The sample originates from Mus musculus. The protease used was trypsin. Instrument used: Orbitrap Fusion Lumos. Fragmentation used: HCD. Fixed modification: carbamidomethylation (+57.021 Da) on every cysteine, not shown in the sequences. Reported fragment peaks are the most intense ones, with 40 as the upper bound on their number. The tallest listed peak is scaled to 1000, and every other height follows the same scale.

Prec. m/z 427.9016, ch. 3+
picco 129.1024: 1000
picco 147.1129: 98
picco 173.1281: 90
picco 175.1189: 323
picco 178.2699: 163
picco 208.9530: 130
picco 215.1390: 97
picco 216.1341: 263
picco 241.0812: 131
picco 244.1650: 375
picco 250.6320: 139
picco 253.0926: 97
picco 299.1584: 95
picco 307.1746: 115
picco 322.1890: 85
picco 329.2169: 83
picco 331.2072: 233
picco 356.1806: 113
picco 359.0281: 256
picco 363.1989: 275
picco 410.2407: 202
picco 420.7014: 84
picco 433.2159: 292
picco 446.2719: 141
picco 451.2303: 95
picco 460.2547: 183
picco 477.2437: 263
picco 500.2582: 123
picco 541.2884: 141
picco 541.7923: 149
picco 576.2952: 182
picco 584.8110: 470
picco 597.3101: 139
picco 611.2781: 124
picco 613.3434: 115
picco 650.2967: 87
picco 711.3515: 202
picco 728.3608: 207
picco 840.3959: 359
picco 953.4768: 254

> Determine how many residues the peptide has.
It contains 11 residues.

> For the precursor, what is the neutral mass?
1280.683 Da, from (m/z − 1.00728) × 3.

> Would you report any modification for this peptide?
No modifications to list.

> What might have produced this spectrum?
{"ISKIENHEGVR": 0.99}

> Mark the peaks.
- a2, 173.13
- y1, 175.12
- internal SK, 216.13
- y5 2+, 299.16
- b3, 329.22
- y3, 331.21
- y6 2+, 356.18
- y7 2+, 420.70
- y4, 460.25
- y8 2+, 477.24
- y9 2+, 541.29
- y9 2+ iso1, 541.79
- y10-NH3 2+, 576.30
- y10 2+, 584.81
- y5, 597.31
- y6, 711.35
- y7, 840.40
- y8, 953.48

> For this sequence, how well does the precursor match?
m/z (calc) = 427.9018; error = -0.6 ppm.

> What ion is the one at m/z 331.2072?
The peak at m/z 331.2072 comes from y3, that is, the last 3 residues (GVR), charge 1+.

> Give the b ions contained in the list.
b3.

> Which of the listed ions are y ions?
y1, y3, y4, y5, y6, y7, y8, y9 and y10.